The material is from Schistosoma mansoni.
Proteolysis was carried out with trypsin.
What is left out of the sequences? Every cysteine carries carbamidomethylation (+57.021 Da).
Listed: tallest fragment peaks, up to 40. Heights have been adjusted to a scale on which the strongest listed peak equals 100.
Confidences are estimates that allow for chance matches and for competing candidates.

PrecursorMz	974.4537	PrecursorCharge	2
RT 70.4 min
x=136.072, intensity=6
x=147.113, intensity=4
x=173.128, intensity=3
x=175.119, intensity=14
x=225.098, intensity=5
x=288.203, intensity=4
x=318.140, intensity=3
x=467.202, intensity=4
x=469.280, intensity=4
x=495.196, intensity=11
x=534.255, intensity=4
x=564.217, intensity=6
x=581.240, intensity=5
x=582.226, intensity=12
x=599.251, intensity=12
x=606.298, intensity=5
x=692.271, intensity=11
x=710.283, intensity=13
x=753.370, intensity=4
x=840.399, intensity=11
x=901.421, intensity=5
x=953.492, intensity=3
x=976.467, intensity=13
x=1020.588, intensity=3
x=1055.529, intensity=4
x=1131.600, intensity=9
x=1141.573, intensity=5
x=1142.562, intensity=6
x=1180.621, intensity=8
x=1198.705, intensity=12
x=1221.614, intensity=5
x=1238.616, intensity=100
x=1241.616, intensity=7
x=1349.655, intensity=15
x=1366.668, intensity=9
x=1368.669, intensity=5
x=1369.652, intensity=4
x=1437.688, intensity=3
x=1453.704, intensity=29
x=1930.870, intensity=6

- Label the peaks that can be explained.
  y1 +R = 175.119, y5 = 606.298, y6 +F = 753.370, y7 +S = 840.399, y8 +L = 953.492, y10 +ST = 1141.573, y11 +P = 1238.616, y12 +Q = 1366.668, y13 +S = 1453.704, b5 = 495.196, b6 +S = 582.226, b7 +Q = 710.283, y12-NH3 = 1349.655, b3-H2O = 225.098, b6-H2O = 564.217, b7-H2O = 692.271, a5 = 467.202

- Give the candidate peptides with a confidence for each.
  1. GQGDHSQPSTLSFATCVR: 99%